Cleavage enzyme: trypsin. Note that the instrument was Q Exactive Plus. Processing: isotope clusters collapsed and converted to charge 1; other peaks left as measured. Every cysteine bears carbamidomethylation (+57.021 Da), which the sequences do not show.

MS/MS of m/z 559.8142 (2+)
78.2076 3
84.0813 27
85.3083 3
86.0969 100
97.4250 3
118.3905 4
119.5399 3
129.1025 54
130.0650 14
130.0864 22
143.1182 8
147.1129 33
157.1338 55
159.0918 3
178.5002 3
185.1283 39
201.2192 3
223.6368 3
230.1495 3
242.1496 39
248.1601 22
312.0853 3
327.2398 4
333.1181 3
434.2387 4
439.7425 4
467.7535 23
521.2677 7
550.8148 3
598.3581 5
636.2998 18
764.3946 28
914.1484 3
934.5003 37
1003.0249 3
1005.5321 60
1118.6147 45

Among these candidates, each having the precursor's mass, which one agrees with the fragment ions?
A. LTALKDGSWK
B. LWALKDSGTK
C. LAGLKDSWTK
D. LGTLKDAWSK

Choice C, LAGLKDSWTK.

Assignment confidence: almost certain
Identified fragments: [(86.0969, "imm(L/I)"), (1005.5321, "y9"), (157.1338, "a2"), (129.1025, "y1-H2O"), (1118.6147, "parent"), (185.1283, "b2"), (242.1496, "b3"), (934.5003, "y8"), (147.1129, "y1"), (764.3946, "y6"), (84.0813, "imm(K-NH3)"), (467.7535, "y8^2"), (248.1601, "y2"), (130.0864, "y1-NH3"), (636.2998, "y5"), (521.2677, "y4"), (598.3581, "b6"), (434.2387, "y3"), (230.1495, "y2-H2O"), (159.0918, "imm(W)")]